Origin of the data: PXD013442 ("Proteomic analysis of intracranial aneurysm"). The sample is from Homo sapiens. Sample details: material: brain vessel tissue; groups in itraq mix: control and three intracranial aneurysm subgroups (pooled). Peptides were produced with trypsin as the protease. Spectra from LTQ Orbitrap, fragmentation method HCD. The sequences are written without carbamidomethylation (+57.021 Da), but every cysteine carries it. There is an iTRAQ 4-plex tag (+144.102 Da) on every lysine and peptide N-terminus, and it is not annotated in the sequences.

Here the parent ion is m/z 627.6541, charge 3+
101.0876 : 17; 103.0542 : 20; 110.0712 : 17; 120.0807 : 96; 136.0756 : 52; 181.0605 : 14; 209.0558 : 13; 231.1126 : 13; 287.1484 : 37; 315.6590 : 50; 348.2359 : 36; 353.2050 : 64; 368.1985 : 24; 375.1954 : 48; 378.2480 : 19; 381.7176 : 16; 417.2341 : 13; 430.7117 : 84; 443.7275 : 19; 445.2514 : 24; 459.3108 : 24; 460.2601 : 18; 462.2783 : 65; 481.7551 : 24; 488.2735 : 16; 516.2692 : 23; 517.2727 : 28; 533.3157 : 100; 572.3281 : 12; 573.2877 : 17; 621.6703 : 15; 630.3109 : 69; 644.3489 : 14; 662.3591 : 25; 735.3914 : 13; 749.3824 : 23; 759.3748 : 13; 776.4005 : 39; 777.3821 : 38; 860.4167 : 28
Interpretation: unidentified